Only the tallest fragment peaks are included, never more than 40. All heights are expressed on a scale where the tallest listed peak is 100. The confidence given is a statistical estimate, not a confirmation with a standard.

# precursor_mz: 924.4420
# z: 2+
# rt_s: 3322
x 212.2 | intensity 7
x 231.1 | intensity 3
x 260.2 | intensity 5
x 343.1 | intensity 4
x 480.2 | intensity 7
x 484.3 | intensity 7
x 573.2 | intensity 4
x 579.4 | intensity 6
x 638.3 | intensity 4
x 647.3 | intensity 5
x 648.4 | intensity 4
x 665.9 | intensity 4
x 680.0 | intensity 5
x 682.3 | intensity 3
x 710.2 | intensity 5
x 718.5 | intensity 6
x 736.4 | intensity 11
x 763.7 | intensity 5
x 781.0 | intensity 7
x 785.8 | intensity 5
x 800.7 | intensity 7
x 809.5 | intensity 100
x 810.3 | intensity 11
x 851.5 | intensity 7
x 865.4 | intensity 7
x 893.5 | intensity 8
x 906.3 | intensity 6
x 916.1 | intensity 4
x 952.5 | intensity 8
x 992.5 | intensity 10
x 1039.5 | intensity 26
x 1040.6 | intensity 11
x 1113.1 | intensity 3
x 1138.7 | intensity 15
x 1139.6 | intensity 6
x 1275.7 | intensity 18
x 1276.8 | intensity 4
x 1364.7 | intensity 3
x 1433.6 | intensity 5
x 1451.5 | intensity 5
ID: TEPNMHVSSFAYSHIK (0.99)
Theoretical neutral mass: 1846.8672 Da | Explained intensity: 67% | Bonds covered: 11 of 15 | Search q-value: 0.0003 | Protein's organism: Danio rerio | Neutral mass: 1846.869 Da | Order not shown by the fragments: T1-E2, P3-M5, S9-F10
Identified fragments: 231.1: b2 | 260.2: y2 | 484.3: y4 | 573.2: b5 | 638.3: y11++ | 647.3: y5 | 682.3: a6 | 710.2: b6 | 718.5: y6 | 809.5: b7 or y14++ | 851.5: b15++ | 952.5: y8 | 1039.5: y9 | 1040.6: y9 iso1 | 1138.7: y10 | 1139.6: y10 iso1 | 1275.7: y11 | 1276.8: y11 iso1 | 1364.7: b12 | 1433.6: b13-H2O | 1451.5: b13

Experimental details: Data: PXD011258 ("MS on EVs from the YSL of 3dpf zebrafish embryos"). The sample originates from Danio rerio. Proteolytic enzyme: trypsin. Spectra were acquired by HCD fragmentation; the instrument was LTQ Orbitrap. Fragment masses are of low resolution, good to about 0.5 m/z.